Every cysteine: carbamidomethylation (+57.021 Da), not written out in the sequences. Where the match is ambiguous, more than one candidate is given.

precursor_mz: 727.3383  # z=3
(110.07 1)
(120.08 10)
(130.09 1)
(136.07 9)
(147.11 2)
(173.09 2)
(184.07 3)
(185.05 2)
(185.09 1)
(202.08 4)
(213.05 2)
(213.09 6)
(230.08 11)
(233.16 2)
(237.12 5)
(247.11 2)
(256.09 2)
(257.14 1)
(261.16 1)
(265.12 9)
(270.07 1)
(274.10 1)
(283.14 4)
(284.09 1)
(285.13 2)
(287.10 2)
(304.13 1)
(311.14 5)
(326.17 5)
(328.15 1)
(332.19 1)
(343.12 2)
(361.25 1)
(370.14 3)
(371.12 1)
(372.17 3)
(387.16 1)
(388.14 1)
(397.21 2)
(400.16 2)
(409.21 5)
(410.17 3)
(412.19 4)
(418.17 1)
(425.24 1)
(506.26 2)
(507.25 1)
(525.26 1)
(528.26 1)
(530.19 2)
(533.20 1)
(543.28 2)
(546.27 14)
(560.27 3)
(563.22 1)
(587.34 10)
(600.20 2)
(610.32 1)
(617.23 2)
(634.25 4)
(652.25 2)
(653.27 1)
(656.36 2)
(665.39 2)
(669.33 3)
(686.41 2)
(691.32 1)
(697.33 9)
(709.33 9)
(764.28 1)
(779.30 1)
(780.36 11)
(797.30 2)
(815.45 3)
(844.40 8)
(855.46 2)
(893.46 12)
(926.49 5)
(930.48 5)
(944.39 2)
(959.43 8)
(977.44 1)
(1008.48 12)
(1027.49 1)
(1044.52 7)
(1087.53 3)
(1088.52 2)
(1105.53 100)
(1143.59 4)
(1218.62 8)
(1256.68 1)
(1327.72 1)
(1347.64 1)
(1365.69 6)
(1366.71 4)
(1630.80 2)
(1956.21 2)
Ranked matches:
#1 NDGTYTYFLPDIAYHFDK, probability 0.99
Molecular formula: C103H138N22O31 | Error: +1.5 ppm | Cleavages seen: 14 of 17 | From protein: Arginine--tRNA ligase (argS, Q932F6) | Taxon: Staphylococcus aureus | Observed mass: 2178.993 Da | Order not fixed by the main ion series: N1-D2, Y5-T6, F16-D17
Peak annotations:
Imm-H 110.07
Imm-F 120.08
y1-NH3 130.09
Imm-Y 136.07
y1 147.11
int PD-CO 185.09
a2 202.08
b2-NH3 213.05
int PD 213.09
b2 230.08
int FL-CO 233.16
int TY-CO 237.12
int TY-H2O 247.11
int DGT-H2O 256.09
int HF-CO 257.14
int FL 261.16
int TY 265.12
b3-NH3 270.07
int DGT 274.10
int YF-CO 283.14
int HF 285.13
b3 287.10
int YF 311.14
int LPD 326.17
b4-H2O 370.14
b4-NH3 371.12
int AYH 372.17
b4 388.14
int PDIA 397.21
int HFD 400.16
y3 409.21
int TYF 412.19
y4-H2O 528.26
b5-H2O 533.20
y4 546.27
int PDIAY 560.27
int YHFD 563.22
b6-H2O 634.25
b6 652.25
y5-H2O 691.32
int PDIAYH 697.33
y5 709.33
y6 780.36
b7-H2O 797.30
y7 893.46
b8-H2O 944.39
y8 1008.48
y9-H2O 1087.53
y9-NH3 1088.52
y9 1105.53
y10 1218.62
y11 1365.69

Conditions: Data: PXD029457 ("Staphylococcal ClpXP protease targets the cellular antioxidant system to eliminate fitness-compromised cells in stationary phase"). Sample from Staphylococcus aureus. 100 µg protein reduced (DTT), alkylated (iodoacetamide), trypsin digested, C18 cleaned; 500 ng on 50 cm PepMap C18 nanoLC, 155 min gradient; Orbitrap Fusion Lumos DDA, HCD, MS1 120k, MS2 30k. Enzymatic digestion was performed using trypsin. The spectra were recorded on Orbitrap Fusion Lumos.